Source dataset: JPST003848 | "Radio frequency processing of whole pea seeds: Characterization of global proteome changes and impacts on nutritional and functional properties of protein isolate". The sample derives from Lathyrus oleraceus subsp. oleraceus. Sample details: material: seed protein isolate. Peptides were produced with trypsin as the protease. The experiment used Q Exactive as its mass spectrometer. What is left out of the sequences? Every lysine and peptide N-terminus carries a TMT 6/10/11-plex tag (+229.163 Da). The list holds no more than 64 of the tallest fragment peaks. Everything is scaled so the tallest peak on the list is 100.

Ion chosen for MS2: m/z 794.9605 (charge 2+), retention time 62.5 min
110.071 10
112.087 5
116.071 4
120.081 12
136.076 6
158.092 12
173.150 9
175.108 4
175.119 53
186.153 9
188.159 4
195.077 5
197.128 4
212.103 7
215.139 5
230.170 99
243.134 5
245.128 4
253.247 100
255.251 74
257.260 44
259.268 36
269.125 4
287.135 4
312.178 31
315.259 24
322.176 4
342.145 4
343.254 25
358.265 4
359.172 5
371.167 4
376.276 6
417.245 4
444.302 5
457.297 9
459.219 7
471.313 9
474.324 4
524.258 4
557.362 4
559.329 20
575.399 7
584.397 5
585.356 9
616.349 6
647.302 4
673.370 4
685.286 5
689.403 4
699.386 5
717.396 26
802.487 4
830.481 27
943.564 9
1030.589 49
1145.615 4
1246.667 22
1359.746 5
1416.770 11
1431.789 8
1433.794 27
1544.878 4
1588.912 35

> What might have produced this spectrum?
ITDGTLLTQIER
Confidence in the match: confident

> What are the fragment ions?
112.087  R-NH3 immonium
158.092  y1-NH3
175.119  y1
230.170  cleaved tag
287.135  y2-NH3
315.259  a1
343.254  b1
417.245  y3
444.302  b2
559.329  b3
616.349  b4
689.403  a5
699.386  b5-H2O
717.396  b5
802.487  a6
830.481  b6
943.564  b7
1030.589  y9
1145.615  y10
1246.667  y11
1588.912  prec

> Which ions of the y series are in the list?
y1, y3, y9, y10 and y11.